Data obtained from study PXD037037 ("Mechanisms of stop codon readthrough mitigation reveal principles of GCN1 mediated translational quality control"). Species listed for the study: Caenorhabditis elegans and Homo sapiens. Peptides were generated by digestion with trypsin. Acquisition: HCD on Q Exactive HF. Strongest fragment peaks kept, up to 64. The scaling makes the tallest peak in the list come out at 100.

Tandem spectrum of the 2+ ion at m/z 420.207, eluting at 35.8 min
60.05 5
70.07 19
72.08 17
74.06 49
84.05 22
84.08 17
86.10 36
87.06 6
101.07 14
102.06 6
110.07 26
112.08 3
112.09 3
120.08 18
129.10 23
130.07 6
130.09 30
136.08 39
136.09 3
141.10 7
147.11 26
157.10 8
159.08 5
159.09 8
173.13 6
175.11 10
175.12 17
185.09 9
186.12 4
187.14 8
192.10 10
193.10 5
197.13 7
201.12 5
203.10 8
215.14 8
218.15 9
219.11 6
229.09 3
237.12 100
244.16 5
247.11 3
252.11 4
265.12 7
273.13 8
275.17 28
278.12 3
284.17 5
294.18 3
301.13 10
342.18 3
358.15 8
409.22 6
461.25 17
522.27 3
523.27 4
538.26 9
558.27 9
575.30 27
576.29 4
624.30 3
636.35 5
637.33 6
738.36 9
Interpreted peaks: a1 at 74.06, Imm-K-17 at 84.08, Imm-N at 87.06, y1-18 at 129.10, y1-17 at 130.09, Imm-Y at 136.08, y1 at 147.11, Imm-W at 159.09, y2-17 at 201.12, y2 at 218.15, a2 at 237.12, b2-18 at 247.11, b2 at 265.12, int NW-28 at 273.13, y3 at 275.17, int YN at 278.12, int NW at 301.13, int NWG at 358.15, y4 at 461.25, y5-17 at 558.27, y5 at 575.30, y6 at 738.36
Best hit: TYNWGAK
How sure: very high
PTMs: none
Monoisotopic mass: 838.3974 Da
Explained intensity: 55%
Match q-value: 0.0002
Neutral mass: 838.399 Da
Order taken from the database: none